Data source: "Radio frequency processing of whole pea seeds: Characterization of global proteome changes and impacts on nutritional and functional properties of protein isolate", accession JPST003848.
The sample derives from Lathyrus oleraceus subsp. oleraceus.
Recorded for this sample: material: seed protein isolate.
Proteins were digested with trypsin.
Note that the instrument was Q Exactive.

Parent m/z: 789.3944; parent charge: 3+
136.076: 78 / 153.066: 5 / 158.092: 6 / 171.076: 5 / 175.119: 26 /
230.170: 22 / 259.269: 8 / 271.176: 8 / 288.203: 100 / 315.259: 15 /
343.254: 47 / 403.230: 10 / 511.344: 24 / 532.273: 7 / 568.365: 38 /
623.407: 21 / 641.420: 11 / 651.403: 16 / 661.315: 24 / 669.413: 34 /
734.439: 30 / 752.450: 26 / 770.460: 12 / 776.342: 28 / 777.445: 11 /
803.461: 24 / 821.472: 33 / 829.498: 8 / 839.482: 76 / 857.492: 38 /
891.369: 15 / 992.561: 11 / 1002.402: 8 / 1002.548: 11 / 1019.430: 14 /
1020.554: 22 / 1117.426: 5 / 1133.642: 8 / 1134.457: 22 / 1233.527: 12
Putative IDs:
- [+229.1629]-IPAGTTSYLVN[+0.9840]QDDEEDLR | 0.50
- [+229.1629]-LPAGTTSYLVN[+0.9840]QDDEEDLR | 0.50
Precursor neutral mass: 2365.161 Da
Labelled peaks for the first candidate: 136.076 imm Y, 158.092 y1-NH3, 175.119 y1, 230.170 whole tag, 271.176 y2-NH3, 288.203 y2, 315.259 a1, 343.254 b1, 403.230 y3, 511.344 b3, 532.273 y4, 568.365 b4, 641.420 a5, 651.403 b5-H2O, 661.315 y5, 669.413 b5, 752.450 b6-H2O, 770.460 b6, 776.342 y6, 829.498 a7, 839.482 b7-H2O, 857.492 b7, 891.369 y7, 992.561 a8, 1002.402 y8-NH3, 1002.548 b8-H2O, 1019.430 y8, 1020.554 b8, 1117.426 y9-NH3, 1133.642 b9, 1134.457 y9, 1233.527 y10